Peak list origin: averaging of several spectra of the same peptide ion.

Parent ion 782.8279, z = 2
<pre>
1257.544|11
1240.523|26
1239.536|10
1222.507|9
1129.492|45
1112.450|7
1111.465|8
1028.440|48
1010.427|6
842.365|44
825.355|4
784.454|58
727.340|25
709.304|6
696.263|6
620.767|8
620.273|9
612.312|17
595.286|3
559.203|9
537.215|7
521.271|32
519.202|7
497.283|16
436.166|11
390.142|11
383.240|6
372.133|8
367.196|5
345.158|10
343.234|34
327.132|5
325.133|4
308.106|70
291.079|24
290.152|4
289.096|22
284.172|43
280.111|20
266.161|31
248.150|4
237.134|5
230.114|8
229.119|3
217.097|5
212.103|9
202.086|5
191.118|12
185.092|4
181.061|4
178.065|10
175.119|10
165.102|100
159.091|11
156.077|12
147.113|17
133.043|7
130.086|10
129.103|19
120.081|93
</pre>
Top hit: FC(+57.02)QTWDDDNVHK
Chance of being right: 99%
Competing matches: none in contention
Intensity explained: 63%; Cleavages seen: 10 of 11; Stretches of unproven order: F1-C2
Explained peaks: 120.08 (immonium F) | 308.11 (b2) | 1028.44 (y8) | 1129.49 (y9) | 842.37 (y7) | 284.17 (y2) | 266.16 (y2-H2O) | 1240.52 (y10-NH3) | 727.34 (y6) | 289.10 (internal C(+57.02)Q) | 280.11 (a2) | 129.10 (y1-H2O) | 147.11 (y1) | 612.31 (y5) | 497.28 (y4) | 390.14 (internal C(+57.02)QT) | 159.09 (immonium W) | 436.17 (b3) | 1257.54 (y10) | 130.09 (y1-NH3) | 1239.54 (y10-H2O) | 212.10 (internal QT-H2O) | 620.27 (y10-H2O++) | 620.77 (y10-NH3++) | 230.11 (internal QT) | 372.13 (internal C(+57.02)QT-H2O) | 133.04 (immonium C(cam)) | 537.22 (b4) | 519.20 (b4-H2O) | 1010.43 (y8-H2O) | 383.24 (y3) | 237.13 (internal VH) | 595.29 (y5-NH3)

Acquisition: The sample comes from Escherichia coli. Fragmentation: HCD.